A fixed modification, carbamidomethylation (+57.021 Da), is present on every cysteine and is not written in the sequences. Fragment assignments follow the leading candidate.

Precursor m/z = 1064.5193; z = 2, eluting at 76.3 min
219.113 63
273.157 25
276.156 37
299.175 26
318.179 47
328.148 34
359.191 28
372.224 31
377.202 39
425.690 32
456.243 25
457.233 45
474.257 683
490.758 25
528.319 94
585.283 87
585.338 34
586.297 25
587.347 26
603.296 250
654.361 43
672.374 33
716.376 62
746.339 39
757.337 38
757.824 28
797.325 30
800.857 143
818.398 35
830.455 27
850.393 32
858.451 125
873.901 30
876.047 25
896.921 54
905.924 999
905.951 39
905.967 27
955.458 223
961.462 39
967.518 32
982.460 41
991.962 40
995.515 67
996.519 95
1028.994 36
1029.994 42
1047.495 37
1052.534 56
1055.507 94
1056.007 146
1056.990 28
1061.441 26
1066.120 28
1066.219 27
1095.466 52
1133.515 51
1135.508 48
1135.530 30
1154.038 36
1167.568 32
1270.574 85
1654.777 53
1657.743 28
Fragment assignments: 276.156 is y_2 +EK | 377.202 is y_3 +T | 474.257 is y_4 +P | 603.296 is y_5 +E | 716.376 is y_6 +I | 961.462 is y_8 +NM | 1133.515 is y_10 +GD | 1270.574 is y_11 +H | 757.337 is y_13^2+ +GW | 800.857 is y_14^2+ +S | 905.924 is y_16^2+ +PI | 955.458 is y_17^2+ +V | 1028.994 is y_18^2+ +F | 219.113 is b_2 +AF | 318.179 is b_3 +V | 528.319 is b_5 +PI | 672.374 is b_7 +SG | 858.451 is b_8 +W | 995.515 is b_9 +H | 1052.534 is b_10 +G | 1167.568 is b_11 +D | 1654.777 is b_15 | 359.191 is y_3-18 | 456.243 is y_4-18 | 457.233 is y_4-17 | 585.283 is y_5-18 | 896.921 is y_16-18^2+ | 654.361 is b_7-18 | 982.460 is b_18-18^2+ | 830.455 is a_8 | 967.518 is a_9 | 1055.507 is p-18^2+ | 1056.007 is p-17^2+ | 328.148 is internal-EPT
Call: AFVPISGWHGDNMIEPTEK
Confidence: 99%
Molecular formula: C96H142N24O29S
Monoisotopic mass: 2127.0095 Da
Explained intensity: 79%
Backbone bonds with an ion: 15 of 18
Neutral mass: 2127.024 Da

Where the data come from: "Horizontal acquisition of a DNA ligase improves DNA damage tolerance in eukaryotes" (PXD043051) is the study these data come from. Sample organism: Adineta vaga. Recorded for this sample: material: whole animal soluble protein extract. Proteolysis: trypsin. The experiment used timsTOF Pro as its mass spectrometer.